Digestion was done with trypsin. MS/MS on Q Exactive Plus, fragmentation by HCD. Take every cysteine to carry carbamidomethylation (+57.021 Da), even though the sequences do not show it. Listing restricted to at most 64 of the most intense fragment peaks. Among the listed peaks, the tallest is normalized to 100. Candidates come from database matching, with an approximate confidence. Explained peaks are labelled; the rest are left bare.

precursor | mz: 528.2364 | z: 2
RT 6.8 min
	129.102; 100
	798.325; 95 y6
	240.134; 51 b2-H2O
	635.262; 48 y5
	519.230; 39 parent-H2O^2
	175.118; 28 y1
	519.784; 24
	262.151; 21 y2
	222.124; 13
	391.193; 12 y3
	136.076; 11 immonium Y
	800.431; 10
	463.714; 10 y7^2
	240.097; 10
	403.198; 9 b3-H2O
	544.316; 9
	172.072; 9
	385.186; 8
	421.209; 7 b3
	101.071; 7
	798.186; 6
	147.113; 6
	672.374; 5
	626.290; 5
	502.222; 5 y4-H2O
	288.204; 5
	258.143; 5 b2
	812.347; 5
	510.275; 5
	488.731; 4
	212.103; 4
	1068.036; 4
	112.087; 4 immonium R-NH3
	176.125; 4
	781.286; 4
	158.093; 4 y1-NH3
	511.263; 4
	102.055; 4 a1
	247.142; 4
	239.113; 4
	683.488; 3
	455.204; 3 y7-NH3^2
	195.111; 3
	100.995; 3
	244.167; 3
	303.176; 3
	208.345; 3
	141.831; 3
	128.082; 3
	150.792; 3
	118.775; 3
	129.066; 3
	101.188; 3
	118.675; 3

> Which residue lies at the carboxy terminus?
R = arginine.

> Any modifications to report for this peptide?
No modifications to list.

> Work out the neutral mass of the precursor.
1054.458 Da. Working: subtract the proton mass 1.00728 from the m/z, then multiply by 2.

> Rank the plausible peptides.
EKYDEESR 99%